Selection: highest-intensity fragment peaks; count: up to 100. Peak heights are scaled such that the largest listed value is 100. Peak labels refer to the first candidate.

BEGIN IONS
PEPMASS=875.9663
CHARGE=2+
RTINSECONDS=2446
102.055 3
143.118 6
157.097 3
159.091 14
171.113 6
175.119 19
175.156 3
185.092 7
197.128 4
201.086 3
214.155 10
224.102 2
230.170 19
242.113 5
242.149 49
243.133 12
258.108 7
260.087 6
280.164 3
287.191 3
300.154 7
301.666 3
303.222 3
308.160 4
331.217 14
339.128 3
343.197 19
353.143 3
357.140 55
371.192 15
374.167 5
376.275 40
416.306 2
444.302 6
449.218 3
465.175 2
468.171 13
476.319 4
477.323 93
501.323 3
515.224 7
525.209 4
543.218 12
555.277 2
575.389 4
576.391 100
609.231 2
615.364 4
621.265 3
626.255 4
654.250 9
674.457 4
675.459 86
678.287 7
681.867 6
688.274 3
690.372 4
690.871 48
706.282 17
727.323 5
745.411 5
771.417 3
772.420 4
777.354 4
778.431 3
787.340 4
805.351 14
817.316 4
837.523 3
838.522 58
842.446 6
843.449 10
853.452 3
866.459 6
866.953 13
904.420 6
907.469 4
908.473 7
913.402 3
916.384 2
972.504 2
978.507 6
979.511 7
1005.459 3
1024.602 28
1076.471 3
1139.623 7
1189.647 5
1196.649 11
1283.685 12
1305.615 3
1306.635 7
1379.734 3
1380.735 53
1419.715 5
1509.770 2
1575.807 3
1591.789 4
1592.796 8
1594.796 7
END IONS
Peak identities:
376.275 y1+ +K(+229.16)
477.323 y2+ +T
576.391 y3+ +V
675.459 y4+ +V
838.522 y5+ +Y
1024.602 y6+ +W
1139.623 y7+ +D
1196.649 y8+ +G
1283.685 y9+ +S
1380.735 y10+ +P
690.871 y10++
1509.770 y11+ +E
242.149 b3+ +AGI
371.192 b4+ +E
555.277 b6+ +PS
727.323 b8+ +GD
913.402 b9+ +W
1076.471 b10+ +Y
681.867 y10-H2O++
214.155 a3+
343.197 a4+
866.953 prec-H2O++
143.118 internal GI-CO
157.097 internal PS-CO
171.113 internal GI
185.092 internal PS
224.102 internal PSG-H2O
242.113 internal PSG
243.133 internal IE
260.087 internal SGD
300.154 internal GIE
357.140 internal PSGD
449.218 internal WYV
465.175 internal DWY
543.218 internal PSGDW
706.282 internal PSGDWY
102.055 Imm-E
159.091 Imm-W
230.170 whole tag
Interpretation: AGIEPSGDWYVVTK(+229.16)
Chance of being right: 99%
Mods: a TMT 6/10/11-plex tag on K14
Theoretical neutral mass: 1749.9140 Da
Precursor error: +2.3 ppm
Share of listed intensity explained: 73%
Protein: ABC transporter substrate-binding protein (DQK91_15525, A0A6P1ZGX9)

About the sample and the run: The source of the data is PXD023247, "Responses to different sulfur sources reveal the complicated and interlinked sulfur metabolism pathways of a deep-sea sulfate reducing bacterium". The analysed material came from Oceanidesulfovibrio marinus. Enzymatic digestion was performed using trypsin. Mass spectrometer: Q Exactive Plus. Fragmentation method: HCD.